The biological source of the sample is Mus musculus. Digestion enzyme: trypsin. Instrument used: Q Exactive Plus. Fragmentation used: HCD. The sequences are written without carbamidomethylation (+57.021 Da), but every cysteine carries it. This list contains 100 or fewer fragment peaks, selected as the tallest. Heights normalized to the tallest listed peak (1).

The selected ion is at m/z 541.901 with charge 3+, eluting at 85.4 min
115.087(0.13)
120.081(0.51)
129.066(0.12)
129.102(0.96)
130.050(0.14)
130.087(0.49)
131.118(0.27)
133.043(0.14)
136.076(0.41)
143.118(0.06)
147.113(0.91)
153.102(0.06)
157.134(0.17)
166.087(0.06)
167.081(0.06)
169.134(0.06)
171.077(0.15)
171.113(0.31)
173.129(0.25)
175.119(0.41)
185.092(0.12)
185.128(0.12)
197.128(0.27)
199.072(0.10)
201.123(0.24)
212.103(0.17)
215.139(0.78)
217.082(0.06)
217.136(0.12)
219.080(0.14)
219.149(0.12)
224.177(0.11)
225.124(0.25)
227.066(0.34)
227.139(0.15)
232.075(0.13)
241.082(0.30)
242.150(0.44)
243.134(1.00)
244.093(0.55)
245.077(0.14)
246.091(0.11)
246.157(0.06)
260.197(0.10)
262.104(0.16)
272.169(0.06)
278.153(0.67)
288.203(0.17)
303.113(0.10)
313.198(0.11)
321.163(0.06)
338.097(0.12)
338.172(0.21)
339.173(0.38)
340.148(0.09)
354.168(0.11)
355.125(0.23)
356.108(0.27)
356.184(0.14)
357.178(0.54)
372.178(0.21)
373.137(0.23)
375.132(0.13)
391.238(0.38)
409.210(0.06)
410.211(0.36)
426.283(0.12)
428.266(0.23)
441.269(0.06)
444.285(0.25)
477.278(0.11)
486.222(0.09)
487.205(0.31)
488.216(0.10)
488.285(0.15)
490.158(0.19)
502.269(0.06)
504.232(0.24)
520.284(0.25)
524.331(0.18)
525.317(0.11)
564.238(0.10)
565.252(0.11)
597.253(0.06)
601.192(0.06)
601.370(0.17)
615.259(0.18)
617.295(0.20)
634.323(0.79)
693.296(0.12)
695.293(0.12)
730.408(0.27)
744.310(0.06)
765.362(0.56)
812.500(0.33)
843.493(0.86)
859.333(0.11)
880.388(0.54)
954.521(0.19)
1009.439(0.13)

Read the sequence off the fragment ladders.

Precursor: m/z 541.901; charge: 3+; neutral mass: 1622.681 Da.

Starting from water plus a proton (19.018), the y series reads from the C-terminus:
y1 147.113: +128.095 = K
y2 278.153: +131.040 = M
y3 391.238: +113.085 = L/I
y4 520.284: +129.046 = E
y5 634.323: +114.039 = N
y6 765.362: +131.039 = M
y7 880.388: +115.026 = D
y8 1009.439: +129.051 = E
The whole peptide (MH+) lies 614.25 above the last y ion, matching a gap of unknown composition

Take a proton (1.007) as the start and read the b series from the N-terminus:
b2 243.134: +242.127 = possibly E + L/I, or K + N
b3 372.178: +129.044 = E
b4 487.205: +115.027 = D
b5 615.259: +128.054 = Q
b6 744.310: +129.051 = E
b7 859.333: +115.023 = D

Sequence with mass gaps: (242.127 Da)EDQEDMNELMK. L stands for leucine or isoleucine, which have the same mass.

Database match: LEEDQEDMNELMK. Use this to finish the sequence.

242.127 Da is LE, whose residues add up to 242.127.
Whole peptide: calculated 1622.680 Da, measured 1622.681.

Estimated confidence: 0.99
Labelled peaks:
b2 243.134
y1-H2O 129.102
y1 147.113
y5 634.323
a2 215.139
y2 278.153
y6 765.362
y7 880.388
internal-NEL 357.178
y1-NH3 130.087
y3 391.238
b4 487.205
b2-H2O 225.124
y4 520.284
internal-EDQ-H2O 355.125
internal-EDQ 373.137
b3 372.178
y5-NH3 617.295
internal-EDMN 490.158
b5 615.259
internal-MNE 375.132
y8 1009.439
b3-H2O 354.168
b7 859.333
internal-MNEL 488.216
y4-H2O 502.269
b5-H2O 597.253
b6 744.310